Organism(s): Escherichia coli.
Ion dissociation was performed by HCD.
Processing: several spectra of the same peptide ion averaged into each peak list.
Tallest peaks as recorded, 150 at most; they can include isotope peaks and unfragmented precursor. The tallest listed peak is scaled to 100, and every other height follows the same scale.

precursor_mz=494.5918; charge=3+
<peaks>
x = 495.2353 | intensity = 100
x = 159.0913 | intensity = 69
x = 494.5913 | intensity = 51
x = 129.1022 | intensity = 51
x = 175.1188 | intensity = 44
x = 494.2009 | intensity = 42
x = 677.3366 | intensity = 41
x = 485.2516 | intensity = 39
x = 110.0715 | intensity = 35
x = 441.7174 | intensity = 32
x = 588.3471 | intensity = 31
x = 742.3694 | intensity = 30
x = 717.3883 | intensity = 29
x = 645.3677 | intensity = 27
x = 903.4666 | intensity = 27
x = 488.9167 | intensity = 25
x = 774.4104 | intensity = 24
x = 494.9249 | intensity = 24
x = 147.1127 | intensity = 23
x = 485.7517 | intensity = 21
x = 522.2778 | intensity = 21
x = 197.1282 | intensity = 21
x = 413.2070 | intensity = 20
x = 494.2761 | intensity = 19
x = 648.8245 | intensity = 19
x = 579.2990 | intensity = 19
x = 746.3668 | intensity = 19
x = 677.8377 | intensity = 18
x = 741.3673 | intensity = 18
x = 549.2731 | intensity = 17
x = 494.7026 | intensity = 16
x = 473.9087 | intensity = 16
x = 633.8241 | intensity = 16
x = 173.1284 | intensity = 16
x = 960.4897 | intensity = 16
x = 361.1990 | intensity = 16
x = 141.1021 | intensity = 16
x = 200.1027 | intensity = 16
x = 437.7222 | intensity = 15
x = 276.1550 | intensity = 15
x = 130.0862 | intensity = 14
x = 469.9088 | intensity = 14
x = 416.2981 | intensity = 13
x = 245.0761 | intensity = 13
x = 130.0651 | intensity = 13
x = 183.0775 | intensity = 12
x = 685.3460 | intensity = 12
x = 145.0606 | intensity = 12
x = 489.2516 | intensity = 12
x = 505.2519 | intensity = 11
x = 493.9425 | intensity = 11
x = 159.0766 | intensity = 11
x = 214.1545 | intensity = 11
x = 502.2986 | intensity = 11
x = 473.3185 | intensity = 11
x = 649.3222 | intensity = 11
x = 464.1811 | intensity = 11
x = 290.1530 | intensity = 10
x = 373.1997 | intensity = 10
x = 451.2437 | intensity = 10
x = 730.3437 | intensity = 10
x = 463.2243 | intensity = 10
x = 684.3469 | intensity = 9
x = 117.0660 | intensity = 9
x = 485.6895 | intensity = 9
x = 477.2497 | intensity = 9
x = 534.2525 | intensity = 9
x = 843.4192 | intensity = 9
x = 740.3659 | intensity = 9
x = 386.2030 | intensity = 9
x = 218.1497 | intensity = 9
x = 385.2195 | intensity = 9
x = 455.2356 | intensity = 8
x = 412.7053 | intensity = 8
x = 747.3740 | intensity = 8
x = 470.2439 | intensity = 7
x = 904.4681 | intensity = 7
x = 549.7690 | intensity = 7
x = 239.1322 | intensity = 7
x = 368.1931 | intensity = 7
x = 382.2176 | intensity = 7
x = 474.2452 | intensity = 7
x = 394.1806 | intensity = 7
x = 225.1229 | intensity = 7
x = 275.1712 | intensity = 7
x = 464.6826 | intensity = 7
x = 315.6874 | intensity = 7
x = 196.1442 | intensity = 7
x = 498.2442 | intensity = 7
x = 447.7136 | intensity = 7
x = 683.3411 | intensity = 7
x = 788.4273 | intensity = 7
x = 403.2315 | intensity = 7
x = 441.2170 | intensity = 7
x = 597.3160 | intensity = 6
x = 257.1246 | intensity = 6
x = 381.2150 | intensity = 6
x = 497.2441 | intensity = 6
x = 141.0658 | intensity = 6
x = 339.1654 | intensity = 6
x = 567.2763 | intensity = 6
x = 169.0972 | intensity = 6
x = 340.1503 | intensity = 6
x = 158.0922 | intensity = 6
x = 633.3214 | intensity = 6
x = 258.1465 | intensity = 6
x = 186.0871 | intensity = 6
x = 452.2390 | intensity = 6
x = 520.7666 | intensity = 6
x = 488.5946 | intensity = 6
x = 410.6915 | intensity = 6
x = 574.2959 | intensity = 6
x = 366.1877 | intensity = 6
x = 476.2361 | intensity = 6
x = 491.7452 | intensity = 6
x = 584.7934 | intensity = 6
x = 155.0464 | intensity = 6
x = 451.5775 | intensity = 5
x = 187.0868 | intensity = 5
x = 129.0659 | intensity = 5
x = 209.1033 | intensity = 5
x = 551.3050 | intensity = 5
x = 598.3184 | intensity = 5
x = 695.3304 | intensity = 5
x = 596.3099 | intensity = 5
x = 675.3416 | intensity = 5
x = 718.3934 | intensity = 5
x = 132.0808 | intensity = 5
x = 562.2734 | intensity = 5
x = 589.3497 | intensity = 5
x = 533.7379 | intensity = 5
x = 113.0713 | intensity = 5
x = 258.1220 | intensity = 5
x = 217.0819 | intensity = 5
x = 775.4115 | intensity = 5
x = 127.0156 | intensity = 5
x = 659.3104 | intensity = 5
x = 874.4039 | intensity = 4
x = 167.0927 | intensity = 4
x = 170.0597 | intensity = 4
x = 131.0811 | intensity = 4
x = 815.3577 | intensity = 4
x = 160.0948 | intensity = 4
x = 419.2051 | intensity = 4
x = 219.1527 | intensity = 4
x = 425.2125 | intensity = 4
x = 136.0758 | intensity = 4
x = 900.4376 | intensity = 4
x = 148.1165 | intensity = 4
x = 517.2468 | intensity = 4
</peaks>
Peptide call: KGQAH(+57.02)WEGDIKR
Match probability: 0.95
Modifications: carbamidomethylation on H5
Molecular formula: C64H100N22O19
Theoretical neutral mass: 1480.7535 Da
Bonds covered: 9 of 11
Organism: Escherichia coli
What each peak is:
110.0715  Imm-H
158.0922  y1-NH3
159.0913  Imm-W
160.0948  Imm-W iso1
169.0972  b2-NH3
175.1188  y1
257.1246  int(GQA)
290.1530  b5(2+)
368.1931  b4-NH3
385.2195  b4
394.1806  int(QAH(+57.02))
416.2981  y3
447.7136  b7(2+)
452.2390  y7(2+)
488.9167  precursor-NH3(3+)
489.2516  precursor-NH3(3+) iso1
494.5913  precursor(3+)
494.9249  precursor(3+) iso1
533.7379  b9(2+)
549.2731  y8(2+)
549.7690  y8(2+) iso1
551.3050  a5
562.2734  b5-NH3
579.2990  b5
584.7934  y9(2+)
588.3471  y5
589.3497  y5 iso1
648.8245  y10(2+)
649.3222  y10(2+) iso1
677.3366  y11(2+)
677.8377  y11(2+) iso1
717.3883  y6
718.3934  y6 iso1
903.4666  y7
904.4681  y7 iso1